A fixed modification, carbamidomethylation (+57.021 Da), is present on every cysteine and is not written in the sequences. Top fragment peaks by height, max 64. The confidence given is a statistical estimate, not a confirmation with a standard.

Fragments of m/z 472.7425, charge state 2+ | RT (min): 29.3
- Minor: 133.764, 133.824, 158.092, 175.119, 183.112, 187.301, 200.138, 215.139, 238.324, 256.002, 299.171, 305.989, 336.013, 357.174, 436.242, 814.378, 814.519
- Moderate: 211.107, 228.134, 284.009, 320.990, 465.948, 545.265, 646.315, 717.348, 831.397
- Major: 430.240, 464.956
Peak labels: 175.119 y1 | 430.240 y4 | 545.265 y5 | 646.315 y6 | 717.348 y7 | 831.397 y8 | 228.134 b2 | 299.171 b3 | 158.092 y1-NH3 | 211.107 b2-NH3 | 200.138 a2
Best match: INATDPSAR
How sure: 99%
Modified residues: none
Precursor mass error: -2.0 ppm
Cleavages seen: 6 of 8

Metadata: The analysed material came from Homo sapiens. The spectra were recorded with HCD fragmentation.